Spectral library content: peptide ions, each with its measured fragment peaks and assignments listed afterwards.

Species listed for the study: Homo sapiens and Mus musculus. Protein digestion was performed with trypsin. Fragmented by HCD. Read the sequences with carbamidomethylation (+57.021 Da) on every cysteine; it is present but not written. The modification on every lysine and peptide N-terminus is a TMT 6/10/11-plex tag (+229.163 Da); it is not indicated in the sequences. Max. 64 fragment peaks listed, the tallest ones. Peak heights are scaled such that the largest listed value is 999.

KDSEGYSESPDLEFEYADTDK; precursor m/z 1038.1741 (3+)
120.080 64 (imm. F)
136.075 89 (imm. Y)
185.092 76 (int. SP)
213.087 376 (int. PD)
217.082 50 (int. SE)
230.170 641 (intact tag)
243.134 72 (int. LE)
249.123 95 (int. EF-CO)
277.118 125 (int. EF)
300.119 130 (int. SPD)
326.171 180 (int. PDL)
351.731 321 (b2^2+)
376.276 912 (y1)
395.248 64 (b3^2+)
427.219 55
445.772 86
455.213 149 (int. PDLE)
459.768 177 (b4^2+)
488.278 189 (b5^2+)
491.303 189 (y2)
555.814 196
569.811 319 (b6^2+)
587.427 115 (b1)
592.351 603 (y3)
599.327 99
604.323 121 (b7-H2O^2+)
613.329 308 (b7^2+)
663.850 159
668.842 125 (b8-H2O^2+)
677.848 605 (b8^2+)
702.455 279 (b2)
707.373 552 (y4)
712.359 166 (b9-H2O^2+)
721.363 608 (b9^2+)
778.413 557 (y5)
789.489 59 (b3)
818.397 185 (b11-H2O^2+)
827.403 999 (b11^2+)
869.945 52
883.947 155 (b12^2+)
918.525 130 (b4)
934.966 72
939.956 63 (b13-NH3^2+)
941.477 519 (y6)
948.464 277 (b13^2+)
975.549 110 (b5)
1008.007 51
1022.496 58
1052.506 95 (y7-H2O)
1070.520 257 (y7)
1087.021 72
1110.614 123 (a6)
1138.613 134 (b6)
1197.621 62
1217.585 258 (y8)
1225.643 78 (b7)
1326.695 70 (a8)
1346.627 105 (y9)
1354.684 198 (b8)
1413.718 87 (a9)
1423.705 82 (b9-H2O)
1441.711 136 (b9)
1653.783 82
1672.786 59
How sure: secure, 99%